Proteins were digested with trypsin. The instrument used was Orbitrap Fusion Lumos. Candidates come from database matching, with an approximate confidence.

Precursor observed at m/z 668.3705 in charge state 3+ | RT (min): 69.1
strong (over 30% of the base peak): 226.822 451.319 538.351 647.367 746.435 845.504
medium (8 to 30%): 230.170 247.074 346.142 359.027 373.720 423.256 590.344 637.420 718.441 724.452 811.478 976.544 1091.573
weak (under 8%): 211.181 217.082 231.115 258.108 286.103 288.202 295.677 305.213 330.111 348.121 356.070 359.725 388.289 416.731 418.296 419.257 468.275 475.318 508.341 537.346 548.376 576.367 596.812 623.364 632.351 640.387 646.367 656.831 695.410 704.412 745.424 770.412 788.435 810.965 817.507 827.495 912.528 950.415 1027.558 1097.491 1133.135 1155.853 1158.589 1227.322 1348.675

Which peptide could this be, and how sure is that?
(+304.21)-GLDGVVMDTSSVSK(+304.21) - 99%

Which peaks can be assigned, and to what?
217.082 int(DT), 231.115 int(VM), 247.074 int(MD), 305.213 cleaved tag, 330.111 int(MDT-H2O), 346.142 int(VMD), 348.121 int(MDT), 451.319 y1, 475.318 b2, 538.351 y2, 590.344 b3, 637.420 y3, 647.367 b4, 718.441 a5, 724.452 y4, 746.435 b5, 811.478 y5, 817.507 a6, 827.495 b6-H2O, 845.504 b6, 912.528 y6, 976.544 b7, 1027.558 y7, 1091.573 b8, 1158.589 y8, 1348.675 b11-H2O

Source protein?
Citrate synthase (cit, Q6MK98), residues 21 to 34.

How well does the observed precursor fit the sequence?
Against the calculated m/z of 668.3707, the error is -0.3 ppm.